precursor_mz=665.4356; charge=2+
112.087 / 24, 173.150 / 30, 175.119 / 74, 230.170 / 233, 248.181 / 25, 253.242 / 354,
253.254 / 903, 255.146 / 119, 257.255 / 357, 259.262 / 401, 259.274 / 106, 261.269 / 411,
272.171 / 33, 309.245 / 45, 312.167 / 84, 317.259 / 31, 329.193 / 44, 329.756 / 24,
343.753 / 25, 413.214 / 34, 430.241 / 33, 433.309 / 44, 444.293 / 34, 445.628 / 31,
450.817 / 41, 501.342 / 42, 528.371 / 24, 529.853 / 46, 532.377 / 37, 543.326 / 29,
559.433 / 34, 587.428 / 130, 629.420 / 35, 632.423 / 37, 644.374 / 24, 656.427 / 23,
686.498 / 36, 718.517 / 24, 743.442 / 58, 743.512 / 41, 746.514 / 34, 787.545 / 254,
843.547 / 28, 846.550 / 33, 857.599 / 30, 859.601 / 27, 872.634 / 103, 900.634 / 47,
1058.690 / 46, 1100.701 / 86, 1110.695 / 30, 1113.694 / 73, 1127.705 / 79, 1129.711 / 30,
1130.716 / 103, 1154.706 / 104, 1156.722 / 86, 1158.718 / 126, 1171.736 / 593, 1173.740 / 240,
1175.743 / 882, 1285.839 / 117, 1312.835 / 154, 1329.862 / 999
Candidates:
* (tmt)-K(tmt)VTITGPR | 90%
Formula: C54[13C]8H110N14[15N]2O15 | Precursor error: +1.6 ppm | Explained intensity: 31% | Backbone bonds with an ion: 7 of 7 | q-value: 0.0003 | Protein: Large ribosomal subunit protein uL6 (MGAL_10B005528, A0A8B6D5A0) | Neutral mass: 1328.857 Da
What each peak is:
m/z 112.09: immonium R-NH3
m/z 175.12: y1
m/z 230.17: whole tag
m/z 255.15: y2-NH3
m/z 272.17: y2
m/z 312.17: y3-NH3
m/z 329.19: y3
m/z 413.21: y4-NH3
m/z 430.24: y4
m/z 450.82: b4(2+)
m/z 501.34: b5(2+)
m/z 529.85: b6(2+)
m/z 543.33: y5
m/z 559.43: a1
m/z 587.43: b1
m/z 644.37: y6
m/z 656.43: parent-H2O(2+)
m/z 686.50: b2
m/z 743.44: y7
m/z 787.55: b3
m/z 872.63: a4
m/z 900.63: b4
m/z 1058.69: b6
m/z 1329.86: parent

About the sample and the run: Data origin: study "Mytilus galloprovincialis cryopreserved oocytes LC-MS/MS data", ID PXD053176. Origin (species): Mytilus galloprovincialis. Conditions of this sample: material: oocytes; multiplexed conditions: seawater control, DMSO 1.5 M, ethylene glycol 1.5 M, each cryoprotectant with flash freezing or monitored slow freezing; fraction: 8. Digested with trypsin. The mass spectrometer was LTQ Orbitrap Elite.